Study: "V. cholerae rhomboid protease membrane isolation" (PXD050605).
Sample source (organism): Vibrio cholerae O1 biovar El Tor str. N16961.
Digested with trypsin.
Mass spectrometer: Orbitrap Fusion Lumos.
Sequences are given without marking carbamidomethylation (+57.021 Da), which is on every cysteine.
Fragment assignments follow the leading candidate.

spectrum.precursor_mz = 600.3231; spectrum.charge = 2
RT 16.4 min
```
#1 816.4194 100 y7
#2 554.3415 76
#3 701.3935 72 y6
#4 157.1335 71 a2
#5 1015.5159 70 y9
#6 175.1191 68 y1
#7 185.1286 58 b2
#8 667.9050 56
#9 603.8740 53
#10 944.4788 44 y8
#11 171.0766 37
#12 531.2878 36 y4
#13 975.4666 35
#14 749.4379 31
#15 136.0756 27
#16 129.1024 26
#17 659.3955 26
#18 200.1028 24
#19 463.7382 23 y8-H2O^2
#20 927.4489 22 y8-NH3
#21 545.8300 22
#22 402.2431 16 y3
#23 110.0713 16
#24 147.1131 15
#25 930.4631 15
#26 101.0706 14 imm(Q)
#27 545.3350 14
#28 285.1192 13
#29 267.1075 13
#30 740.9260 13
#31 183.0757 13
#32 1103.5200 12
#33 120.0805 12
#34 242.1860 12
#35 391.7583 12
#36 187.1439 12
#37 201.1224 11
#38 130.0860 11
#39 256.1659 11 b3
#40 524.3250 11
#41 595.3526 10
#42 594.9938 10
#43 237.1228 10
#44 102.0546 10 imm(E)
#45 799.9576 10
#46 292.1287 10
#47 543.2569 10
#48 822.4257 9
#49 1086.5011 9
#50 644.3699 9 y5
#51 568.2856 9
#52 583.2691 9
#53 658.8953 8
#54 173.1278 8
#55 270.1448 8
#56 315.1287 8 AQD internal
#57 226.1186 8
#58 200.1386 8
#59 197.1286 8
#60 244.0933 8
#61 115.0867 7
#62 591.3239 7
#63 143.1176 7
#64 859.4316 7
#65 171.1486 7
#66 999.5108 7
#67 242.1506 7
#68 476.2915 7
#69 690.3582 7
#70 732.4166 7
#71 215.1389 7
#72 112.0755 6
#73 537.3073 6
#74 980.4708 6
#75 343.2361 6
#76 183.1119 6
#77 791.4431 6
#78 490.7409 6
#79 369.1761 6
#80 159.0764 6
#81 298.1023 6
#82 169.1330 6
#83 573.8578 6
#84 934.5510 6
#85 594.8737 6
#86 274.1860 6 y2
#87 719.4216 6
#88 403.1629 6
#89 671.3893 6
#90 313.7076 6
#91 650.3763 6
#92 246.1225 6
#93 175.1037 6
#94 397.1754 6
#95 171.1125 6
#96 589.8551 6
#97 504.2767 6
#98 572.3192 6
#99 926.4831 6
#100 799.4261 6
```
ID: ALAQDGIEQVR (almost certain, 99%)
Modifications: none | Molecular formula: C50H86N16O18 | Calculated monoisotopic mass: 1198.6306 Da | Precursor mass error: +0.9 ppm | Explained intensity: 39% | Cleavages seen: 9 of 10 | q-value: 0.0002 | Source protein: Methyl-accepting chemotaxis protein (VC_1298, Q9KSF8) | Residues: 74-84 | Organism: Vibrio cholerae | Stretches of unproven order: A1-L2